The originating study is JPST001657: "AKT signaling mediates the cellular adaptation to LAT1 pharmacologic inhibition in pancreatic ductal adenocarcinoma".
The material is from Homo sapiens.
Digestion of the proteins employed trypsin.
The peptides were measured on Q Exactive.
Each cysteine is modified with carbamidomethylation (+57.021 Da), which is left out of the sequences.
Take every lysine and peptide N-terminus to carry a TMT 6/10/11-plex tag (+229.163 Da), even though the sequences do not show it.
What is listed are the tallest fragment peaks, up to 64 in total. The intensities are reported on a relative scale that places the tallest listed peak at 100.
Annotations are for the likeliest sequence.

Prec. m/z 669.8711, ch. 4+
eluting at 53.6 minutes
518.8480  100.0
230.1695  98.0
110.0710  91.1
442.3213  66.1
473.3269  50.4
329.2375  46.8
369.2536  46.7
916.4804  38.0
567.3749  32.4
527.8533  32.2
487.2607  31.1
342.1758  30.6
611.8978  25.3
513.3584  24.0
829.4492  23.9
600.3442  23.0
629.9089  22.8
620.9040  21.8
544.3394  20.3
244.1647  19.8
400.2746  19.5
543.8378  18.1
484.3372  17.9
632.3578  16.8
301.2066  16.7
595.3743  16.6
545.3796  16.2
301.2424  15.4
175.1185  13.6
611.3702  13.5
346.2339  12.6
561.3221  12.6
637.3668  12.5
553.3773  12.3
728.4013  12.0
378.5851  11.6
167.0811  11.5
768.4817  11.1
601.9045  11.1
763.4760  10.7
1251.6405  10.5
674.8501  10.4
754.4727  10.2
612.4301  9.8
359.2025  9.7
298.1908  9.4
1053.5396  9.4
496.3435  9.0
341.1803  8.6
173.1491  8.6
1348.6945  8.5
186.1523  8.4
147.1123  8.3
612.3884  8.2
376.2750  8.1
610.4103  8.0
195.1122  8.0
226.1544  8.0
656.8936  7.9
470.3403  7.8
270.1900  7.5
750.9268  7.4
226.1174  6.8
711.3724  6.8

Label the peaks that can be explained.
175.1185: y1+ +R | 359.2025: y3+ +PS | 487.2607: y5+ +GA | 600.3442: y6+ +L | 728.4013: y7+ +Q | 829.4492: y8+ +T | 916.4804: y9+ +S | 1053.5396: y10+ +H | 1251.6405: y12+ +PT | 1348.6945: y13+ +P | 674.8501: y13++ | 329.2375: b1+ +V | 442.3213: b2+ +I | 610.4103: b4+ +PA | 484.3372: b5++ +K | 342.1758: y3-NH3+ | 711.3724: y7-NH3+ | 518.8480: b6-H3PO4++ | 567.3749: b7-H3PO4++ | 763.4760: b11-H3PO4++ | 301.2424: a1+ | 195.1122: int PP | 226.1174: int GAP | 110.0710: Imm-H | 230.1695: intact tag

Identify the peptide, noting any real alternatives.
VIPAKS[Phospho]PPPPTHSTQLGAPSR
Reliability: 99%

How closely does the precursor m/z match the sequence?
The computed m/z is 669.8714; the error is therefore -0.5 ppm.

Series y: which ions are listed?
y1, y3, y5, y6, y7, y8, y9, y10, y12 and y13.